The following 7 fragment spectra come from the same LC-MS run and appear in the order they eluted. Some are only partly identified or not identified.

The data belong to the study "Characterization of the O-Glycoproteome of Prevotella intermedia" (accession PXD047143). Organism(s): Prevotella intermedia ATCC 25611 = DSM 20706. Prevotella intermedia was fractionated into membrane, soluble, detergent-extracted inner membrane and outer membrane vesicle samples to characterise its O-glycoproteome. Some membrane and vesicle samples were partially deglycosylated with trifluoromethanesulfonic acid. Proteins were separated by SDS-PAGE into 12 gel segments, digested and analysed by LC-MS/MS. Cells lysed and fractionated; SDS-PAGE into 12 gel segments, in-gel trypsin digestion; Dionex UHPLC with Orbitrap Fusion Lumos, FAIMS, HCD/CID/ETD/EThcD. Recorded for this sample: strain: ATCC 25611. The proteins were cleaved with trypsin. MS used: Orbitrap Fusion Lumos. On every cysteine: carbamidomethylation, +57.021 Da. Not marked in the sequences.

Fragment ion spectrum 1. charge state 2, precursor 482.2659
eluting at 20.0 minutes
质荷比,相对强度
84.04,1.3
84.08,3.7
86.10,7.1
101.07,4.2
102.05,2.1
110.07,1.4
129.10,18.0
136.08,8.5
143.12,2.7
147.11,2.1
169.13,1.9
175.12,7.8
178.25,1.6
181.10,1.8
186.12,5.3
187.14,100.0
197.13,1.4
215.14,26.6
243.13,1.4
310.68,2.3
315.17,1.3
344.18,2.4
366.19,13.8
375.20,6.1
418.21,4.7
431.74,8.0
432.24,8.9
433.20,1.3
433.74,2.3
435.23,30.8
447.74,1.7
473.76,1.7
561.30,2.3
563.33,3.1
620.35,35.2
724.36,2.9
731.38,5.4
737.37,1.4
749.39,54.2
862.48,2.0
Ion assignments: 175.12 -> y1 +R, 435.23 -> y3 +PY, 563.33 -> y4 +K, 620.35 -> y5 +G, 310.68 -> y5²⁺, 749.39 -> y6 +E, 375.20 -> y6²⁺, 862.48 -> y7 +L, 431.74 -> y7²⁺, 215.14 -> b2 +TL, 344.18 -> b3 +E, 418.21 -> y3-NH3, 731.38 -> y6-H2O, 366.19 -> y6-H2O²⁺, 197.13 -> b2-H2O, 187.14 -> a2, 186.12 -> internal GK, 243.13 -> internal LE, 315.17 -> internal EGK, 84.04 -> E-H2O immonium, 84.08 -> K-NH3 immonium, 86.10 -> L/I immonium, 102.05 -> E immonium, 136.08 -> Y immonium
Match: TLEGKPYR (almost certain)

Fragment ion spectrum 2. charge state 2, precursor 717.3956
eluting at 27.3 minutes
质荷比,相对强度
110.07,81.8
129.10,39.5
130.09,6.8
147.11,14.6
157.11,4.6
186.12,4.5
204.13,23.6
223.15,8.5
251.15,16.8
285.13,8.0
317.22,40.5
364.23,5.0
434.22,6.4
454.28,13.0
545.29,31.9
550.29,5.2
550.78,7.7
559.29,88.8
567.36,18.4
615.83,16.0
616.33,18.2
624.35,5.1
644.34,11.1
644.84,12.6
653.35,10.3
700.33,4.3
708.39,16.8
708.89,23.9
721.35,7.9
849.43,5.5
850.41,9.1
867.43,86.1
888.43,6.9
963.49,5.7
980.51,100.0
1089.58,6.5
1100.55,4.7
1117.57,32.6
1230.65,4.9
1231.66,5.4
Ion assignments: 147.11 -> y1 +K, 204.13 -> y2 +G, 317.22 -> y3 +I, 454.28 -> y4 +H, 567.36 -> y5 +L, 624.35 -> b5, 867.43 -> b7 +QD, 434.22 -> b7²⁺, 980.51 -> b8 +L, 1117.57 -> b9 +H, 559.29 -> b9²⁺, 1230.65 -> b10 +I, 615.83 -> b10²⁺, 644.34 -> b11²⁺ +G, 129.10 -> y1-H2O, 130.09 -> y1-NH3, 186.12 -> y2-H2O, 849.43 -> b7-H2O, 850.41 -> b7-NH3, 963.49 -> b8-NH3, 1100.55 -> b9-NH3, 550.29 -> b9-H2O²⁺, 550.78 -> b9-NH3²⁺, 1089.58 -> a9, 708.39 -> p-H2O²⁺, 223.15 -> internal LH-CO, 251.15 -> internal LH, 364.23 -> internal LHI, 110.07 -> H immonium, 616.33 -> b10²⁺ 13C, 644.84 -> b11²⁺ 13C, 708.89 -> p-H2O²⁺ 13C, 1231.66 -> b10 13C
Match: RPQIEQDLHIGK (almost certain)

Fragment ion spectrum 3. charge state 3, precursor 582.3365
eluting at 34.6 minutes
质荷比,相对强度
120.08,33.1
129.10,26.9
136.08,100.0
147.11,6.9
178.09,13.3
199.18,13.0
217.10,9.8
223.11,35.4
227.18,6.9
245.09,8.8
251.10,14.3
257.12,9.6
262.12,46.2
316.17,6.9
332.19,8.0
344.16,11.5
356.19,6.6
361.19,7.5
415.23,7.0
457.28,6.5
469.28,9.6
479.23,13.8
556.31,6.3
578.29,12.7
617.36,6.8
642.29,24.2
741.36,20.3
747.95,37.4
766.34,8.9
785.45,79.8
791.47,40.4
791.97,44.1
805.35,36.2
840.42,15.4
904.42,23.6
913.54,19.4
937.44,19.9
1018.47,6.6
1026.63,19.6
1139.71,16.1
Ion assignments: 147.11 -> y1 +K, 617.36 -> y7, 785.45 -> y9 +PA, 913.54 -> y10 +K, 457.28 -> y10²⁺, 1026.63 -> y11 +L, 1139.71 -> y12 +L, 747.95 -> y16²⁺, 791.47 -> y17²⁺ +S, 251.10 -> b2 +YS, 129.10 -> y1-H2O, 556.31 -> b11-NH3²⁺, 223.11 -> a2, 199.18 -> internal LL-CO, 227.18 -> internal LL, 257.12 -> internal GAQ, 344.16 -> internal SGAQ, 356.19 -> internal GAQV, 136.08 -> Y immonium, 791.97 -> y17²⁺ 13C
Match: YSGAQVLLKPAAAGTGLK (highly likely)

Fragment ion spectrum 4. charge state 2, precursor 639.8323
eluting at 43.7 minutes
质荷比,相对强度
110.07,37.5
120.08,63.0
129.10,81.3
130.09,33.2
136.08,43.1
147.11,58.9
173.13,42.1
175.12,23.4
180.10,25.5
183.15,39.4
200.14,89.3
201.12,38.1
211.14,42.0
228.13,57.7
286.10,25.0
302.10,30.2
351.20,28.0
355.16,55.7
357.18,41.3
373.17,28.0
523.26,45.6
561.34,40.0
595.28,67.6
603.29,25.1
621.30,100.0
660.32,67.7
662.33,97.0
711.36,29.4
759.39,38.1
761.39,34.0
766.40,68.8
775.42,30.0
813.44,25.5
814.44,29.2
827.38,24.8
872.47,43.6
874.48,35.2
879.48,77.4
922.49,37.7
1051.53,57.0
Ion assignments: 147.11 -> y1 +K, 662.33 -> y6, 775.42 -> y7 +I, 922.49 -> y8 +F, 1051.53 -> y9 +E, 228.13 -> b2 +NL, 357.18 -> b3 +E, 129.10 -> y1-H2O, 130.09 -> y1-NH3, 200.14 -> a2, 120.08 -> F immonium
Match: NLEFIGLEESK (almost certain)

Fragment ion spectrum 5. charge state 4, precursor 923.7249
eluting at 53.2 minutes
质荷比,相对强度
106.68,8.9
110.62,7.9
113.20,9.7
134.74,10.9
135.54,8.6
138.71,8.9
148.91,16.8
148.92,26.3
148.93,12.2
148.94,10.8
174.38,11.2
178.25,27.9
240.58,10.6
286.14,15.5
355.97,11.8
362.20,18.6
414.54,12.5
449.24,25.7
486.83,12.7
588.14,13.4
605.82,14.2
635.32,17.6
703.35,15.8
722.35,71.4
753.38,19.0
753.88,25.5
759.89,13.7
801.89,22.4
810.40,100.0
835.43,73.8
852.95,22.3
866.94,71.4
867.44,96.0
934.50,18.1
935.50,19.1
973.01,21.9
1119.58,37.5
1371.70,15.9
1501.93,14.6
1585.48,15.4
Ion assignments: 362.20 -> y4, 449.24 -> y5 +S, 635.32 -> y6 +W, 722.35 -> y7 +S, 835.43 -> y8 +I, 934.50 -> y9 +V, 1119.58 -> y11 +GQ, 286.14 -> b3 +VDA, 753.38 -> b14²⁺, 810.40 -> b15²⁺ +N, 866.94 -> b16²⁺ +I, 973.01 -> b18²⁺ +IV, 801.89 -> b15-NH3²⁺, 753.88 -> b14²⁺ 13C, 867.44 -> b16²⁺ 13C, 935.50 -> y9 13C
Match: VDALGQLHVHSSFNNIIVSLANNEGQVISWSSAGK (highly likely)

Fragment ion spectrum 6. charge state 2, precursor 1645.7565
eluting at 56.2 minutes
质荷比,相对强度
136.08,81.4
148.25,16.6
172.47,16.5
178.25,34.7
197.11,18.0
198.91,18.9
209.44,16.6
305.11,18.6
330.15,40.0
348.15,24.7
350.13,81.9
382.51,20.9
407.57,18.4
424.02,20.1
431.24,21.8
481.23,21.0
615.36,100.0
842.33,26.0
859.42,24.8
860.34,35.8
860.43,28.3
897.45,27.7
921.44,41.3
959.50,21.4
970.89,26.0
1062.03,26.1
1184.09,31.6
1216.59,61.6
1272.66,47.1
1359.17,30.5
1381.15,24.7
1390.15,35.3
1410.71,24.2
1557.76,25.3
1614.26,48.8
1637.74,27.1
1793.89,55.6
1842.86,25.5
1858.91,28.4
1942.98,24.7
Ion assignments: 431.24 -> y4, 615.36 -> y6 +AL, 859.42 -> y8 +ED, 1272.66 -> y12, 350.13 -> b3 +DAY, 860.34 -> b7, 1793.89 -> y17-CH4SO, 1381.15 -> y25-NH3²⁺, 842.33 -> b7-H2O, 330.15 -> internal YPS-H2O, 348.15 -> internal YPS, 136.08 -> Y immonium
Match: DAYYPSYPFTLDGPM[+15.9949]FHNSIVEDALANAR (about even)

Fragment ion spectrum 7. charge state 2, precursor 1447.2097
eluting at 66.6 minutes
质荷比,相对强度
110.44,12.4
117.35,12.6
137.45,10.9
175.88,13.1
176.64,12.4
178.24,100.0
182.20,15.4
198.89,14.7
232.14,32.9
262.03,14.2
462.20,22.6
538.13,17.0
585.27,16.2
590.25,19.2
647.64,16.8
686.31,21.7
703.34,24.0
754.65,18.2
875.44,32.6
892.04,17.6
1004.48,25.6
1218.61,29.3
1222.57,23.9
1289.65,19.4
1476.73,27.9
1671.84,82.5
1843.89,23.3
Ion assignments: 232.14 -> y2 +GR, 875.44 -> y9, 1004.48 -> y10 +E, 1218.61 -> y12 +TL, 1289.65 -> y13 +A, 1671.84 -> y16 +PVW, 1843.89 -> y18 +GD, 703.34 -> b6, 1222.57 -> b11, 686.31 -> b6-NH3, 462.20 -> internal PSYN, 590.25 -> internal PSYNQ
Match: IPSYNQLFSGDPVWATLEVAGLGMDGR (highly likely)